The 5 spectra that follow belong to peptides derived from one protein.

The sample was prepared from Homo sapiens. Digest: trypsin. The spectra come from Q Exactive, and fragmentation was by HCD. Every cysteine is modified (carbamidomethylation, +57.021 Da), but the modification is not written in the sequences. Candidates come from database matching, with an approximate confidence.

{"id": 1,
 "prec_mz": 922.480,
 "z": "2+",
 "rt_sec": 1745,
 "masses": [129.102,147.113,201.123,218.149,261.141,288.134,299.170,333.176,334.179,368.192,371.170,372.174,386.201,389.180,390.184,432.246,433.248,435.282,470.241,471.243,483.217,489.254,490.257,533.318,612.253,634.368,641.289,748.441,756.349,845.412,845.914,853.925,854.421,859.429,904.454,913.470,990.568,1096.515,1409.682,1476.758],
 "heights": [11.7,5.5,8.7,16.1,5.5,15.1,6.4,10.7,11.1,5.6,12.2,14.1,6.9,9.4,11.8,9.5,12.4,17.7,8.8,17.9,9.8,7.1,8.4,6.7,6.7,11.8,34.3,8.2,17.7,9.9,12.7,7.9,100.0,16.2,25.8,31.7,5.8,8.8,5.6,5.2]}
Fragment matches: y3 +NR(+10.01)K(+8.01) 435.282, y6 +LAE 748.441, y8 +LE 990.568, y12 1476.758, b3 +SNR(+10.01) 368.192, b4 +D 483.217, b5 +E 612.253, b9 1096.515, b12 +LAE 1409.682, b14^2+ +NR(+10.01) 845.412, prec-H2O^2+ 913.470, int(ELE) 372.174, b14^2+ isotope 845.914
Match: SNR(+10.01)DELELELAENR(+10.01)K(+8.01)
Confidence: 99%

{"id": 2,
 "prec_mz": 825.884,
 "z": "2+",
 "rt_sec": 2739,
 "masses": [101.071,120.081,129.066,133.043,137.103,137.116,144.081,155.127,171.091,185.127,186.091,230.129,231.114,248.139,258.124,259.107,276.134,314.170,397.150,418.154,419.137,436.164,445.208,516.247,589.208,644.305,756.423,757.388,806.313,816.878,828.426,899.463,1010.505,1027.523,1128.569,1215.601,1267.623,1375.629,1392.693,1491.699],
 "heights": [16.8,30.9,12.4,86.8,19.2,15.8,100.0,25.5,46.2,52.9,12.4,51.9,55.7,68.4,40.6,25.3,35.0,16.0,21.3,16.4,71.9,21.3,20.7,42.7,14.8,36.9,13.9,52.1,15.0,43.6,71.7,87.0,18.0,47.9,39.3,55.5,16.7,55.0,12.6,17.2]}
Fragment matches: y1 +R(+10.01) 185.127, y2 +E 314.170, y3 +M 445.208, y4 +A 516.247, y5 +Q 644.305, y6 +L 757.388, y7 +A 828.426, y8 +A 899.463, y9 +Q 1027.523, y10 +T 1128.569, y11 +S 1215.601, y12 +C 1375.629, b2 +QF 276.134, b3 +C 436.164, b2-H2O 258.124, b2-NH3 259.107, b3-H2O 418.154, b3-NH3 419.137, b7-NH3 806.313, a1 101.071, a2 248.139, prec-H2O^2+ 816.878, immonium F 120.081, immonium C(cam) 133.043
Match: QFCSTQAALQAMER(+10.01)
Confidence: 99%

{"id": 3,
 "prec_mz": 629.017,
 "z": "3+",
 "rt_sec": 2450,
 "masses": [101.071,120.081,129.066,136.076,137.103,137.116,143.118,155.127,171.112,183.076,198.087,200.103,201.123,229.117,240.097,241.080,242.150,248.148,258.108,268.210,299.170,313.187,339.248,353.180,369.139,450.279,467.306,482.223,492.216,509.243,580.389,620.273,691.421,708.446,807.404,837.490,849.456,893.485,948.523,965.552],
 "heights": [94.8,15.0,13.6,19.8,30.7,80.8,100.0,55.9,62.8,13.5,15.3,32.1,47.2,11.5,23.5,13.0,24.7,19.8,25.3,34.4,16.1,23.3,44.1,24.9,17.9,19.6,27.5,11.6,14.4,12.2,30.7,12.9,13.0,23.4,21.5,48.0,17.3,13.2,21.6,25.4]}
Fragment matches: y1 +K(+8.01) 155.127, y2 +L 268.210, y3 +A 339.248, y4 +Q 467.306, y5 +L 580.389, y6 +Q 708.446, y7 +E 837.490, y8 +Q 965.552, y15^2+ 893.485, b2 +VA 171.112, b3 +Q 299.170, b7 807.404, y1-H2O 137.116, y4-NH3 450.279, y6-NH3 691.421, y8-NH3 948.523, y14-NH3^2+ 849.456, a2 143.118, int(AQ) 200.103, int(QE-H2O) 240.097, int(QL) 242.150, int(QE) 258.108, int(LQA) 313.187, int(QEK(+8.01)D) 509.243, immonium Q 101.071
Match: VAQEK(+8.01)DQLQEQLQALK(+8.01)
Confidence: 99%

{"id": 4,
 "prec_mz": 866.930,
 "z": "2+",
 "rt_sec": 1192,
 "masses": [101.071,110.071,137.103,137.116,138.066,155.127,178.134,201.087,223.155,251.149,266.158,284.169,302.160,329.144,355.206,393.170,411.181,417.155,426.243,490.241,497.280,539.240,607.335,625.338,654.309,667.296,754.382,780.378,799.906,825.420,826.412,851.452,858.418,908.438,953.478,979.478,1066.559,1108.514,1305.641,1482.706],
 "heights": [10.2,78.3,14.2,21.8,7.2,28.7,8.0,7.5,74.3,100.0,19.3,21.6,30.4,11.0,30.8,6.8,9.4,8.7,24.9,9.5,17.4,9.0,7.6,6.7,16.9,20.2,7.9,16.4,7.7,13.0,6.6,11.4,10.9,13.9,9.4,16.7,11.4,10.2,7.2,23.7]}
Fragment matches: y1 +K(+8.01) 155.127, y2 +E 284.169, y3 +A 355.206, y4 +A 426.243, y5 +A 497.280, y6 +Q 625.338, y7 +E 754.382, y8 +A 825.420, y9 +Q 953.478, y10 +L 1066.559, y13 +CQQ 1482.706, b2 +HL 251.149, b3 +C 411.181, b4 +Q 539.240, b5 +Q 667.296, b6 +L 780.378, b7 +Q 908.438, b8 +A 979.478, b8^2+ 490.241, b9 +E 1108.514, b11^2+ +QA 654.309, y1-H2O 137.116, y2-H2O 266.158, y12-NH3 1305.641, b3-H2O 393.170, a2 223.155, prec-NH3^2+ 858.418, int(AE) 201.087, int(QAE) 329.144, int(CQQ) 417.155, immonium Q 101.071, immonium H 110.071
Match: HLCQQLQAEQAAAEK(+8.01)
Confidence: 99%

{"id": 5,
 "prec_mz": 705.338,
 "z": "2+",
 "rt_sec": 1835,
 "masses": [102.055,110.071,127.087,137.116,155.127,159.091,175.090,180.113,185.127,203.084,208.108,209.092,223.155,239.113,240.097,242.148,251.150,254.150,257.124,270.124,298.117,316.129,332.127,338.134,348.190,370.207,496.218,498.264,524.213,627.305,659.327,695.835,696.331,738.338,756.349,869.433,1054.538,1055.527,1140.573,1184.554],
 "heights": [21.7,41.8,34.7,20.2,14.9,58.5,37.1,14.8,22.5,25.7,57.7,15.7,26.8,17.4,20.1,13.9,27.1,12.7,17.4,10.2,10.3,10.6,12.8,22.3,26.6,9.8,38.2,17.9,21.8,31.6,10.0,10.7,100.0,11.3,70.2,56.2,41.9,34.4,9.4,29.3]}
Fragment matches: y1 +R(+10.01) 185.127, y2 +G 242.148, y3 +Q 370.207, y4 +Q 498.264, y5 +E 627.305, y6 +E 756.349, y7 +L 869.433, y9 +EW 1184.554, y6-H2O 738.338, b2-H2O 208.108, b2-NH3 209.092, b3-NH3 338.134, b4-NH3 524.213, prec-H2O^2+ 696.331, int(QQ) 257.124, int(EW-H2O) 298.117, int(EW) 316.129, immonium E 102.055, immonium W 159.091
Match: QPEWLEEQQGR(+10.01)
Confidence: 99%

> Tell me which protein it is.
Nuclear mitotic apparatus protein 1 (NUMA1, Q14980).